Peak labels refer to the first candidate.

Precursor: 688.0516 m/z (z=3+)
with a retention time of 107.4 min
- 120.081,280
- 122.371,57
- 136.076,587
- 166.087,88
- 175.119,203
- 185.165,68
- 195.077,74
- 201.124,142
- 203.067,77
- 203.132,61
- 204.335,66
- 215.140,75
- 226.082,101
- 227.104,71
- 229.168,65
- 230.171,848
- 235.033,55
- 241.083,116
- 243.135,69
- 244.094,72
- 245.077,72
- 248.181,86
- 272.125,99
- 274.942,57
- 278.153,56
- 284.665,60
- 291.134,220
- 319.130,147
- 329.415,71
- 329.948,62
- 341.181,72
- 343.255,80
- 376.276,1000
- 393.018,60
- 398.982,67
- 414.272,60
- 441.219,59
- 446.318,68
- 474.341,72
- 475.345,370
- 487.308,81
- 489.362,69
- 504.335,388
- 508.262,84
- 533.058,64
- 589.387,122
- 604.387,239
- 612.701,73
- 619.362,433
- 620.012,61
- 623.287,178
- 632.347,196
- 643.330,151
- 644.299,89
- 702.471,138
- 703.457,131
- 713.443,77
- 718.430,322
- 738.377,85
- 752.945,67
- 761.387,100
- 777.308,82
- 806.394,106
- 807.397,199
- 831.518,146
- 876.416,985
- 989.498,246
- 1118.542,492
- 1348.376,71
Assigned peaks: y1 (376.28), y2 (504.34), y3 (619.36), y4 (718.43), y5 (831.52), b1 (343.26), b4 (632.35), b5 (761.39), b6 (876.42), b7 (989.50), b8 (1118.54), y2-NH3 (487.31), intact tag (230.17)
Putative peptide: [TMT6plex]-LSSDEDLEIIVDQK[TMT6plex]
Confidence in the match: confident, 99%
Mass error: +4.0 ppm
Cleavages seen: 11 of 13
Measured neutral mass: 2061.133 Da
Order not shown by the fragments: S2-D4

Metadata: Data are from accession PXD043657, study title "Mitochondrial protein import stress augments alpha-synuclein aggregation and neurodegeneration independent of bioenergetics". The sample comes from Mus musculus. Digestion protease: trypsin. Spectrometer: Orbitrap Fusion Lumos.